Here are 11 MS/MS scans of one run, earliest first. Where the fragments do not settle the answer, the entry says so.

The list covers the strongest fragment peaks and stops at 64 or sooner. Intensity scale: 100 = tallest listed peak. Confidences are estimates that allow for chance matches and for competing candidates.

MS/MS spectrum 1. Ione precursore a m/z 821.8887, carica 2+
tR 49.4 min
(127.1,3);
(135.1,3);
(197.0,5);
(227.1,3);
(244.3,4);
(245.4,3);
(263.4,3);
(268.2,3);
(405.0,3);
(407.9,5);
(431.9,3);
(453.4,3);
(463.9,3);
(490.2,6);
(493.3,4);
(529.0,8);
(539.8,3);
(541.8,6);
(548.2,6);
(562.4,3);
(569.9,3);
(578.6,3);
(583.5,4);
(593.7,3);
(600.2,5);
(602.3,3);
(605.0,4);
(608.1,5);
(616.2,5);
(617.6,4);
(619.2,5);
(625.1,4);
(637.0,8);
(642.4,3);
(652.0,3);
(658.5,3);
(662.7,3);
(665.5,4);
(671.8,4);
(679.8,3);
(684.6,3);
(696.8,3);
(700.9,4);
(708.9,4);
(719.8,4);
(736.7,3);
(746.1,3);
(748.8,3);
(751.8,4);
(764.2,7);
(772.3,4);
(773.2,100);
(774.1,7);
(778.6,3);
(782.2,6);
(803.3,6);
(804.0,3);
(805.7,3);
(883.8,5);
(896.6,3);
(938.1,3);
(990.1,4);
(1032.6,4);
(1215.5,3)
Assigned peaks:
227.1,b2-NH3
548.2,y5
602.3,b6
772.3,b8-H3PO4
First choice: SRISSAST(+79.97)PQTSQGR (favoured, 65%); else SRISSAS(+79.97)TPQTSQGR (outside chance, 15%); else SRISS(+79.97)ASTPQTSQGR (outside chance, 5%)

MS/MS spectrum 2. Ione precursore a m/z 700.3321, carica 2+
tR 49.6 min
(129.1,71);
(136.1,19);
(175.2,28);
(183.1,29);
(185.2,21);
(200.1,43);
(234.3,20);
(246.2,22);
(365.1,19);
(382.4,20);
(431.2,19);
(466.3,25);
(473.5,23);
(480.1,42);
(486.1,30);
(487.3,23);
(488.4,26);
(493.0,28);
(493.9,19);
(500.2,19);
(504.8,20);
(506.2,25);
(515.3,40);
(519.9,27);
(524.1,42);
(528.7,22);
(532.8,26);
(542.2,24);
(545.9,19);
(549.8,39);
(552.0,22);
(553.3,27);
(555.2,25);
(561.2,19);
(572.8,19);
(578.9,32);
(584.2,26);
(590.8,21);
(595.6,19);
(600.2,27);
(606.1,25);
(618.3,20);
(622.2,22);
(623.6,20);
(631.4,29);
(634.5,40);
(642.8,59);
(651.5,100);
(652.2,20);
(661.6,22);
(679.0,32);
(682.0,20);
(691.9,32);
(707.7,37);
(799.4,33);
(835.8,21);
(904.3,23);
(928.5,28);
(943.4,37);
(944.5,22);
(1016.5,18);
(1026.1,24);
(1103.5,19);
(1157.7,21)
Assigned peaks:
129.1,y1-H2O
183.1,b2-NH3
200.1,b2
246.2,y2
473.5,y4
528.7,b10-H3PO4 2+
651.5,p-H3PO4 2+
799.4,b7
904.3,y8
943.4,b9-H3PO4
944.5,b9-H3PO4 M+1
1016.5,y9-NH3
First choice: KAS(+79.97)ETSDQNIVK (probable, 85%); else KASETS(+79.97)DQNIVK (outside chance, 5%); else KASET(+79.97)SDQNIVK (outside chance, 5%)

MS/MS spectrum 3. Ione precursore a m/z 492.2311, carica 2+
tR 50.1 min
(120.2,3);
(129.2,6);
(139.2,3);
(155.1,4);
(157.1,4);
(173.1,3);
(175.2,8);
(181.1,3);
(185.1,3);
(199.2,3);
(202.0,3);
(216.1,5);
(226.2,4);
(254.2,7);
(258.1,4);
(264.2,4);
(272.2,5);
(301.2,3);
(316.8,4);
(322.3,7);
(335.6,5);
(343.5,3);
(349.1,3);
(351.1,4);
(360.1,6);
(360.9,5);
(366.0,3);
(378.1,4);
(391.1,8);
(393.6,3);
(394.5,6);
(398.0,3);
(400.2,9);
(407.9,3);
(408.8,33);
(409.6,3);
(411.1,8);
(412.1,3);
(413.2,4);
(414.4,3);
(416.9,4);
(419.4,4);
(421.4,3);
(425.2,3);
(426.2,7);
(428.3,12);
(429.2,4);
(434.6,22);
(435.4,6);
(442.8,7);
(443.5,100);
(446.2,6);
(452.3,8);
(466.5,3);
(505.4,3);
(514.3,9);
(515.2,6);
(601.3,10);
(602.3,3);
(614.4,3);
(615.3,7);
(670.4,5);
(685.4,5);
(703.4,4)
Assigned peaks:
120.2,imm(F)
175.2,y1
185.1,b2
272.2,y2
400.2,y6 2+ or y7-H3PO4 2+
408.8,b4
411.1,y3-NH3
412.1,y3-NH3 M+1
428.3,y3
429.2,y3 M+1
443.5,p-H3PO4 2+
First choice: SPS(+79.97)GFRPR (probable, 95%); else S(+79.97)PSGFRPR (outside chance, 5%)

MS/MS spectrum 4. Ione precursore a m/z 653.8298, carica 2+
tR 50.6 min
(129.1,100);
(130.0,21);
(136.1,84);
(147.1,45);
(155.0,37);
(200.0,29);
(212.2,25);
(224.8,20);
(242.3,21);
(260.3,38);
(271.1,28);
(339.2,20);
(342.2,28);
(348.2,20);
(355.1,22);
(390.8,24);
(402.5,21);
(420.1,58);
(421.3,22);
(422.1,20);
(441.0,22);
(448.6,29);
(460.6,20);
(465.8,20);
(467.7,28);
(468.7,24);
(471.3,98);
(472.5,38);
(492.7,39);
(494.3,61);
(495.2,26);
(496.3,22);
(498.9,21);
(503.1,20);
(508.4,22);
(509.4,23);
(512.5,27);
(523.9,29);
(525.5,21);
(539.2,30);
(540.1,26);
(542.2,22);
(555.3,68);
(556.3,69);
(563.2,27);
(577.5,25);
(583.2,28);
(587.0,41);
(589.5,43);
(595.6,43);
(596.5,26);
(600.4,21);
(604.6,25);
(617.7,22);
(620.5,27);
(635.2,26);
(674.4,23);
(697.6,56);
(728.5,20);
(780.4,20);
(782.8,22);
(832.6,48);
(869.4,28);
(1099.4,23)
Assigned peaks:
129.1,y1-H2O
147.1,y1
200.0,b2
260.3,y2
271.1,b3
342.2,b4
390.8,y7-H3PO4 2+
471.3,y4
583.2,y5-NH3
600.4,y5
780.4,y7-H3PO4
First choice: KAAAST(+79.97)PEPNLK (uncertain, 55%); else KAAAS(+79.97)TPEPNLK (uncertain, 45%)

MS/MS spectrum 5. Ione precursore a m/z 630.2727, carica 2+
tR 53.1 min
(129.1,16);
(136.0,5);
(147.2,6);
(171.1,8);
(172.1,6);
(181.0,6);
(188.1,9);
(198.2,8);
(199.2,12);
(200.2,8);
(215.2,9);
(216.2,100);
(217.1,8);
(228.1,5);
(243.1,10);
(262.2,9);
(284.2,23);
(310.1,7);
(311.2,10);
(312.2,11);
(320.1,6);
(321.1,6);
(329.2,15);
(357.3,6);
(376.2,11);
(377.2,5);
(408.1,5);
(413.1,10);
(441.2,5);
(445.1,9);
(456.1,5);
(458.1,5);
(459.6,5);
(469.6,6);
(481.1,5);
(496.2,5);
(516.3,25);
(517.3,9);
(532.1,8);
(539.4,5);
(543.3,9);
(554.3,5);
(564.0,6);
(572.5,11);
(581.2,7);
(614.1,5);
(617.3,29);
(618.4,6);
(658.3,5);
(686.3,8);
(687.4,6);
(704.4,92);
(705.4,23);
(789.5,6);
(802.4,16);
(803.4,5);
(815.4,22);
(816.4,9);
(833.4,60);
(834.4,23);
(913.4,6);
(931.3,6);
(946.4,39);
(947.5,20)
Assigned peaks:
188.1,a2
198.2,b2-H2O
199.2,b2-NH3
216.2,b2
262.2,y2
311.2,b3-H2O
312.2,b3-NH3
329.2,b3
376.2,y3
441.2,b4-NH3
445.1,y4-H3PO4
516.3,y5-H3PO4
517.3,y5-H3PO4 M+1
543.3,y4
617.3,y6-H3PO4
704.4,y7-H3PO4
705.4,y7-H3PO4 M+1
802.4,y7
803.4,y7 M+1
833.4,y8-H3PO4
834.4,y8-H3PO4 M+1
913.4,y8-H2O
931.3,y8
946.4,y9-H3PO4
947.5,y9-H3PO4 M+1
First choice: TNLESTAS(+79.97)NSR (probable, 85%); else TNLESTASNS(+79.97)R (outside chance, 15%)

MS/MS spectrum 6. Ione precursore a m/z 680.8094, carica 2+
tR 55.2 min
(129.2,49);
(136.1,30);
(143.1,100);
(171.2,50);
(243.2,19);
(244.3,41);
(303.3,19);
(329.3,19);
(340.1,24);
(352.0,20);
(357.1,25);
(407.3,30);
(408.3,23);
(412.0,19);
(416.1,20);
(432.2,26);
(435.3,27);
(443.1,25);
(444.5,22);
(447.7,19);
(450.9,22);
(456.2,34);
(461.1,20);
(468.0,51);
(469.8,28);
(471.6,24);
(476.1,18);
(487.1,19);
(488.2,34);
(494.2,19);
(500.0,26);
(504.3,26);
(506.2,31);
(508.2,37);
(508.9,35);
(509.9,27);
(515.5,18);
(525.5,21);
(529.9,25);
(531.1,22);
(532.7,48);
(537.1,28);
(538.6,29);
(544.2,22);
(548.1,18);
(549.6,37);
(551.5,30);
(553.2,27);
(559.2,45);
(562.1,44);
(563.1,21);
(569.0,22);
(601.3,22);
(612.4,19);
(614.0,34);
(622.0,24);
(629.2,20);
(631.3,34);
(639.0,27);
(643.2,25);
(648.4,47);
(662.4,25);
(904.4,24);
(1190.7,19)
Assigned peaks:
129.2,y1-H2O
143.1,a2
171.2,b2
244.3,a3
303.3,y3-H3PO4
456.2,b5-NH3
461.1,y5-H3PO4
488.2,y4
559.2,y5
643.2,y6-NH3
904.4,y9-H3PO4
1190.7,y11
First choice: AVTSNEVTASSS(+79.97)K (favoured, 75%); else AVTSNEVTASS(+79.97)SK (outside chance, 20%)

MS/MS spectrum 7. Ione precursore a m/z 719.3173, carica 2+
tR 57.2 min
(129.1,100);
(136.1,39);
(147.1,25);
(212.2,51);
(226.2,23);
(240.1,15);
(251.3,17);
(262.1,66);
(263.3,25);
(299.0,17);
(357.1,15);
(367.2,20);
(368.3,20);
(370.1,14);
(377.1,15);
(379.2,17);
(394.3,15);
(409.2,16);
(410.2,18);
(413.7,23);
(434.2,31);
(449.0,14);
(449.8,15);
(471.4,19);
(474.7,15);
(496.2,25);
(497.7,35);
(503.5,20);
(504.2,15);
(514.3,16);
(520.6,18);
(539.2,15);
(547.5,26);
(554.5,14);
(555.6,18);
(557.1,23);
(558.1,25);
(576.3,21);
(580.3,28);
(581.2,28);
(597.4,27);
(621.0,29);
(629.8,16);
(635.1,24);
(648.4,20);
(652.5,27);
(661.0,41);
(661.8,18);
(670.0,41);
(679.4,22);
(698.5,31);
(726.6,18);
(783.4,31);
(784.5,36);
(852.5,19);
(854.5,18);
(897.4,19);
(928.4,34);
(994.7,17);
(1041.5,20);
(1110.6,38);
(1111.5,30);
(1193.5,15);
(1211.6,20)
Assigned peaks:
129.1,y1-H2O
136.1,imm(Y)
147.1,y1
212.2,b2-H2O
262.1,y2
377.1,y3
379.2,b3-H2O
434.2,y4
580.3,y5-NH3
597.4,y5 or b11-H3PO4 2+
670.0,p-H3PO4 2+
698.5,y6
928.4,y8
1041.5,y9
1110.6,y10-H3PO4
1111.5,y10-H3PO4 M+1
1193.5,b11-H3PO4
1211.6,y11-H3PO4
First choice: KTS(+79.97)ITETYGDDK (probable, 85%); else KT(+79.97)SITETYGDDK (outside chance, 10%)

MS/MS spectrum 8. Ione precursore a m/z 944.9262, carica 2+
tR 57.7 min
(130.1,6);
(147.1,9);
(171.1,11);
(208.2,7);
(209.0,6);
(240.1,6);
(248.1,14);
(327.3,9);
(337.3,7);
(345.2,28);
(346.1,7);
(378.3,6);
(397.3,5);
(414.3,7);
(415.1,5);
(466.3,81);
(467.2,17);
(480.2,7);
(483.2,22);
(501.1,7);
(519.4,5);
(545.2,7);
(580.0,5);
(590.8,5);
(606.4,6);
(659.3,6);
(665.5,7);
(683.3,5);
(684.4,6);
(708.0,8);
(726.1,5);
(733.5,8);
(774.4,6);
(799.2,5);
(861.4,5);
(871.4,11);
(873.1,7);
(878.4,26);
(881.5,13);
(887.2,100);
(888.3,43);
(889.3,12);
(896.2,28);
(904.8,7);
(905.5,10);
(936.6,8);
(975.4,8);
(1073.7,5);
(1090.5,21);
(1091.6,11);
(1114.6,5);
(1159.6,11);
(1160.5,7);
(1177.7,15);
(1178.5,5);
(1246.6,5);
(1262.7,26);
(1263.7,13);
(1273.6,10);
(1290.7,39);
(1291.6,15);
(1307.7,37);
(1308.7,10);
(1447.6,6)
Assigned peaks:
130.1,y1-NH3
147.1,y1
248.1,y2
327.3,y3-H2O
345.2,y3
545.2,b5
659.3,b6
774.4,y15-H3PO4 2+
799.2,y7
871.4,b8-NH3
896.2,p-H3PO4 2+
975.4,b9
1090.5,b10
1091.6,b10 M+1
1159.6,b11-H2O
1177.7,b11
1178.5,b11 M+1
1246.6,y12-H3PO4
1273.6,b12-NH3
1290.7,b12
1291.6,b12 M+1
First choice: RSSTINNDSDSLSS(+79.97)PTK (probable, 85%); else RSSTINNDSDSLS(+79.97)SPTK (outside chance, 10%)

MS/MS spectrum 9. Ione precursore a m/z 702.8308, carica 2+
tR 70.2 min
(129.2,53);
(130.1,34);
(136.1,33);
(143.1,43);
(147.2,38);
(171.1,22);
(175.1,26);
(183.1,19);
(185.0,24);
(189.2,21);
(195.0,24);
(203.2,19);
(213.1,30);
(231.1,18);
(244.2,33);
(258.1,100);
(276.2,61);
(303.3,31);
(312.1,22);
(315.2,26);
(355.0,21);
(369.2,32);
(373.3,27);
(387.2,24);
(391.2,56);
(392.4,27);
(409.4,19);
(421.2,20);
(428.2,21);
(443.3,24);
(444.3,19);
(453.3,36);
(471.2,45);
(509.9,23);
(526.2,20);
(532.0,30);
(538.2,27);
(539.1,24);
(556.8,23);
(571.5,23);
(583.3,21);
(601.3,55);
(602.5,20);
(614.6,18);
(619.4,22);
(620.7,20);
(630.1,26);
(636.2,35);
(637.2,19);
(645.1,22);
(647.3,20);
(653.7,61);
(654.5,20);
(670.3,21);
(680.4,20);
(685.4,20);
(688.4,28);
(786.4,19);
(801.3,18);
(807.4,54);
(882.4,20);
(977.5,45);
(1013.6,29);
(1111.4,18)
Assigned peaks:
129.2,y1-H2O
147.2,y1
203.2,a2
213.1,b2-H2O
231.1,b2
276.2,y2
312.1,b3-H2O
369.2,b4-H2O
373.3,y3-H2O
387.2,b4
391.2,y3
453.3,y7 2+
509.9,y8 2+
583.3,y5-H2O
601.3,y5
619.4,b6-H2O
653.7,p-H3PO4 2+
670.3,y6-H3PO4
786.4,b7-H2O
807.4,y7-H3PO4
977.5,y9-H3PO4
1111.4,b10-H2O
First choice: ETVGIHS(+79.97)PIDEK (secure, 99%)

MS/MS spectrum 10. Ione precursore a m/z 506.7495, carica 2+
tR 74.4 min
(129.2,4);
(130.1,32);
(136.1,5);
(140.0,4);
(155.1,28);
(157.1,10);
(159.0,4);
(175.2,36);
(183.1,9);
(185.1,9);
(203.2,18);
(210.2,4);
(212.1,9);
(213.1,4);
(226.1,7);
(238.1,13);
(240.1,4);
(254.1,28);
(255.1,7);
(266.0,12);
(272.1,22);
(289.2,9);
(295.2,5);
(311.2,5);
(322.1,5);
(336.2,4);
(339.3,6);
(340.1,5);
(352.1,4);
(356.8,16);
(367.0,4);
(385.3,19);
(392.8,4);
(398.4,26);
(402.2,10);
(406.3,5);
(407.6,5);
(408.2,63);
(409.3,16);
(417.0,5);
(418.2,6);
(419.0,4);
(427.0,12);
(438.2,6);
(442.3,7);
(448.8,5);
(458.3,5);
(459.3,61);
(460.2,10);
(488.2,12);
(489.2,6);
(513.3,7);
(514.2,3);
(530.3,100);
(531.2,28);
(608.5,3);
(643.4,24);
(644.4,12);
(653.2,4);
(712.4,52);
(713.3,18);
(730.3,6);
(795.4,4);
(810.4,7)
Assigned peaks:
157.1,y1-H2O
175.2,y1 or a2
185.1,b2-H2O
203.2,b2
272.1,b3-H3PO4 or y2-NH3
289.2,y2
352.1,b3-H2O
356.8,y7-H3PO4 2+
385.3,y3-NH3 or b4-H3PO4
402.2,y3
442.3,y4-NH3
459.3,y4
460.2,y4 M+1
530.3,y5
531.2,y5 M+1
643.4,y6
644.4,y6 M+1
712.4,y7-H3PO4
713.3,y7-H3PO4 M+1
First choice: TTS(+79.97)IAGINR (secure, 98%)

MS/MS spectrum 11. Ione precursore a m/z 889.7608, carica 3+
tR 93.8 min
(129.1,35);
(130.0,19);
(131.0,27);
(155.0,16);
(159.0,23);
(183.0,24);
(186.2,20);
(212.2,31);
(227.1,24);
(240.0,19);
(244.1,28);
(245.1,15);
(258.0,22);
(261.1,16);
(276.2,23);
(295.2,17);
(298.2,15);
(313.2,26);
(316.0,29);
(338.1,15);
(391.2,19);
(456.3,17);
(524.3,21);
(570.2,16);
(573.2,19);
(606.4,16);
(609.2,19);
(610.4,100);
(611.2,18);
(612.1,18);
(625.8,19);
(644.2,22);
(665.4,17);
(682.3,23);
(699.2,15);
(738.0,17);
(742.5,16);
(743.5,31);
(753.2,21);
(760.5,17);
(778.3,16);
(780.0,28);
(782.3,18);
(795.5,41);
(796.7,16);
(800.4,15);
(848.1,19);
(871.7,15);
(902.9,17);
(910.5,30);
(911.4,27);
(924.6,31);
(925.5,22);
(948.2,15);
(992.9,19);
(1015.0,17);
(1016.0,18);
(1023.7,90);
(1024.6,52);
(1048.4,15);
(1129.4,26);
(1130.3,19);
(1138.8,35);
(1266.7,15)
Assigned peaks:
129.1,y1-H2O
131.0,a2
159.0,b2
212.2,b3-H2O
227.1,y2-NH3
244.1,y2
313.2,b4-H3PO4
524.3,b6-H3PO4
610.4,y5
611.2,y5 M+1
753.2,y20 3+
795.5,y7
796.7,y7 M+1
800.4,y14 2+
910.5,y16 2+
924.6,y8
925.5,y8 M+1
1023.7,y9 or y18 2+
1129.4,y20 2+
1138.8,y10
1266.7,y11
First choice: SAAT(+79.97)PNPEYGDAFQDVEGKPLRPK (probable, 90%); else S(+79.97)AATPNPEYGDAFQDVEGKPLRPK (outside chance, 5%)

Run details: Taxon: Saccharomyces cerevisiae. Digestion of the proteins employed trypsin. Mass spectrometer: Orbitrap Fusion Lumos. Fragments were measured at unit resolution, so match them within 0.5 m/z.